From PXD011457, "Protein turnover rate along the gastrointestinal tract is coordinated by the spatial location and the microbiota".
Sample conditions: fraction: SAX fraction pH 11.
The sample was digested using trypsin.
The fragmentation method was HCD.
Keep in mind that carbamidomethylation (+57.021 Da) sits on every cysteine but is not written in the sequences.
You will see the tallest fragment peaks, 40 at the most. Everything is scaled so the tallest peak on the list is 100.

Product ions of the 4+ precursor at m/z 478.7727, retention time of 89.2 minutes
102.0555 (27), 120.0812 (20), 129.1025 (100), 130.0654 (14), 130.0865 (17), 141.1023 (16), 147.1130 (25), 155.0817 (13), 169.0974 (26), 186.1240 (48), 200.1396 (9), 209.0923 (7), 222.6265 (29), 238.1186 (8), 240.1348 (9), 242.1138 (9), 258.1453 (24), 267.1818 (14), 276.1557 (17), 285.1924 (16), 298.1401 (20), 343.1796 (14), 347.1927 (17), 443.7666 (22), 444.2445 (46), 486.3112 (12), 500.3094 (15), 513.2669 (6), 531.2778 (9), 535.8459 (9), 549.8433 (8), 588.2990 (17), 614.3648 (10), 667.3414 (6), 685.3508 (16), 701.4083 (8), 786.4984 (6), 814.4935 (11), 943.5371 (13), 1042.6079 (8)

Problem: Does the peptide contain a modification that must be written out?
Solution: No, none to report.

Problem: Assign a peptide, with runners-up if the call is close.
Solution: GKVGQFIRLVEPGSPAEK (confidence 99%)

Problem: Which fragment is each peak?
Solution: y1 +K (147.1130), y2 +E (276.1557), y3 +A (347.1927), y4 +P (444.2445), y4(2+) (222.6265), y5 +S (531.2778), y6 +G (588.2990), y7 +P (685.3508), y7(2+) (343.1796), b2 +GK (186.1240), b3 +V (285.1924), b8(2+) (443.7666), b9(2+) +L (500.3094), b10(2+) +V (549.8433), b11(2+) +E (614.3648), y1-18 (129.1025), y1-17 (130.0865), y2-18 (258.1453), y5-18 (513.2669), y7-18 (667.3414), b2-17 (169.0974), b3-18 (267.1818), internal-PG (155.0817), internal-PGS (242.1138), internal-PAE (298.1401), imm(E) (102.0555), imm(F) (120.0812)

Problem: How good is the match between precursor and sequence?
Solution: Compared with the calculated m/z (478.7717), the error amounts to +2.0 ppm.

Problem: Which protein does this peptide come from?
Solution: Na(+)/H(+) exchange regulatory cofactor NHE-RF1 (Nherf1, P70441), residues 33 to 50 (not unique: other genes encoding it, 1).